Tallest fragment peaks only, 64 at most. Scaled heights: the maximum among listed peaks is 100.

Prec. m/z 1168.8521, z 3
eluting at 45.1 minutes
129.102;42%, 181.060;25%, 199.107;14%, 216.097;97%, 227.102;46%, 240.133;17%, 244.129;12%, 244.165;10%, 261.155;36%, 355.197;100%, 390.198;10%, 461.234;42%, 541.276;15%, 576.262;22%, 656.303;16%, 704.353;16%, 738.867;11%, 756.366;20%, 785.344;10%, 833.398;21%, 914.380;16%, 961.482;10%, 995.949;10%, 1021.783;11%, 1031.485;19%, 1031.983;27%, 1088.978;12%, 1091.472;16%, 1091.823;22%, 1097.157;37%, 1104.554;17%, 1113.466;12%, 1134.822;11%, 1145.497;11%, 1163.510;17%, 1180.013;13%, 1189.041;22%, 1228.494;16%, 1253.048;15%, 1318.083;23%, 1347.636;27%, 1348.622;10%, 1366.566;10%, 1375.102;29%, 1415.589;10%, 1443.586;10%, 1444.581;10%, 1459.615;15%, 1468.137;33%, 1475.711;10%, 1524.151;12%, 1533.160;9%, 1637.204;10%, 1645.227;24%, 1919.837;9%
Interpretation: SQPEKWDEEAQDAAGEEEKEQEKEKDAENK (confidence 0.99)
Mods: none; Molecular formula: C144H222N40O62; Error: -3.0 ppm; Share of listed intensity explained: 72%; Protein match: Cancer/testis antigen 47A (CT47A1, Q5JQC4); Protein positions: 252-281; Neutral mass: 3503.534 Da; Order taken from the database: S1-Q2, P3-K5, D7-E8, E9-Q11, A14-E18, E20-E22, N29-K30
Interpreted peaks:
mz,ion
261.155,y2+ +NK
390.198,y3+ +E
461.234,y4+ +A
576.262,y5+ +D
704.353,y6+ +K
833.398,y7+ +E
961.482,y8+ +K
1347.636,y11+ +EQE
1475.711,y12+ +K
995.949,y17++
1031.485,y18++ +A
1088.978,y19++ +D
1253.048,y22++ +EAQ
1375.102,y24++ +DE
1468.137,y25++ +W
1645.227,y28++ +PEK
1097.157,y28+++
216.097,b2+ +SQ
756.366,b6+
1443.586,b12+
129.102,y1-H2O+
244.129,y2-NH3+
1180.013,y21-NH3++
1366.566,y24-NH3++
1459.615,y25-NH3++
199.107,internal PE-CO
227.102,internal PE
355.197,internal PEK
541.276,internal PEKW
656.303,internal PEKWD
785.344,internal PEKWDE
1031.983,y18++ iso1
1444.581,b12+ iso1

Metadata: The material is from Homo sapiens. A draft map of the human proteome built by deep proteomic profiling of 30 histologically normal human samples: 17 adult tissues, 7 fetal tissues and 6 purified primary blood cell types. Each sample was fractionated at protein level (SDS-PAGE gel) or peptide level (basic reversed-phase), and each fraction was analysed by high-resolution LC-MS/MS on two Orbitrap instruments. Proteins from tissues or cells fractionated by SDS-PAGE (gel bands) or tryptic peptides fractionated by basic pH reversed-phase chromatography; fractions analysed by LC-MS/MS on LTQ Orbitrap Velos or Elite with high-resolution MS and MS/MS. Sample details: clinical group: histologically normal; time: adult; material: testis; extract: basic reversed-phase peptide fractionation; method: basic reversed-phase fractionation, LTQ Orbitrap Elite; fraction: 08. Digestion protease: trypsin. These are HCD spectra.